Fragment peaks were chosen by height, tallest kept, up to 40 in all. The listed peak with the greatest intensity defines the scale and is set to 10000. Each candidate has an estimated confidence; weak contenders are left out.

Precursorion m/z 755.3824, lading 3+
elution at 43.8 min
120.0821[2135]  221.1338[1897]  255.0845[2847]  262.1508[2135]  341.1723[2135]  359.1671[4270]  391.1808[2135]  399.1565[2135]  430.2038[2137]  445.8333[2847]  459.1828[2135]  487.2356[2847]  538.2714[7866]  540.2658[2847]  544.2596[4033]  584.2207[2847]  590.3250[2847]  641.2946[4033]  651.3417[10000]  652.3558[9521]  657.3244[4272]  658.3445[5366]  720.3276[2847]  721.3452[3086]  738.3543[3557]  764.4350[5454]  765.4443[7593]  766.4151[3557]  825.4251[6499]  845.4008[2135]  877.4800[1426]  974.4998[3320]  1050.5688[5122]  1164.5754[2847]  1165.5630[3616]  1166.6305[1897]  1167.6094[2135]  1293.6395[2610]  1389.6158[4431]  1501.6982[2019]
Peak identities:
ion	m/z
y2	262.1508
y4	538.2714
y5	651.3417
y6	764.4350
y10	1164.5754
b3	359.1671
b5	544.2596
b6	657.3244
b8	825.4251
Imm-F	120.0821
Proposed peptide: NPFGQIPAFQDGDLLLFESR (prob. 0.90)
Modifications: none
Chemical formula: C104H154N26O31
Intensity explained: 34%
Neutral mass: 2263.125 Da
Residues whose order the peaks leave open: N1-F3, G4-Q5, P7-A8, F9-Q10, D11-L14, F17-E18, S19-R20

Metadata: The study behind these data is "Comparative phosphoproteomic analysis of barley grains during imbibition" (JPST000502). The sample: organism: Hordeum vulgare; strain: Golden Promise; material: embryo; extract: phosphopeptide enrichment (HAMMOC, titania). The protein sample was treated with trypsin for digestion. Measurements were performed with TripleTOF 5600 as the instrument.